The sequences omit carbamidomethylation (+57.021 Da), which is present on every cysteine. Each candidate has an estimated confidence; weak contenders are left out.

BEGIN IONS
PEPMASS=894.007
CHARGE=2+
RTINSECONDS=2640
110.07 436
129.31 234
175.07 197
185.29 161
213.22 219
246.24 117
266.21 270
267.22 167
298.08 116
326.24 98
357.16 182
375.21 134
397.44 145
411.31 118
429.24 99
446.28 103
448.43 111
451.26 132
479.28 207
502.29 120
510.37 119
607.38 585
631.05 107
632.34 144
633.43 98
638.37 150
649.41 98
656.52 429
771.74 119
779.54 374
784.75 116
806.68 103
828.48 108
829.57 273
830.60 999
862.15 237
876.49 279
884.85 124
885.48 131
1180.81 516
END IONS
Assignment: [+26.0157]-VSEHKPEAVKPLAEVK (probable, 85%)
Modified residues: an acetaldehyde adduct on the N-terminus
Calculated monoisotopic mass: 1785.9989 Da
Intensity explained: 45%
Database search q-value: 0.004
Residues whose order the peaks leave open: V1-S2, E3-H4, P6-V9, P11-L12, V15-K16
Peaks accounted for:
| m/z | ion |
|---|---|
| 607.38 | b(5) |
| 1180.81 | y(11) |
| 110.07 | Imm-H |
| 656.52 | y(6) |
| 876.49 | a(8) |
| 213.22 | b(2) |
| 479.28 | b(4) |
| 185.29 | a(2) |
| 638.37 | y(6)-H2O |
| 375.21 | y(3) |
| 451.26 | a(4) |
| 502.29 | b(9) 2+ |
| 246.24 | y(2) |
| 784.75 | y(7) |
| 446.28 | y(4) |
| 429.24 | y(4)-NH3 |

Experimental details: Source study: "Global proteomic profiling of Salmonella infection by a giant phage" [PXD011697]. Digestion enzyme: trypsin. Data acquired on Orbitrap Fusion Lumos. Fragment masses are of low resolution, good to about 0.5 m/z.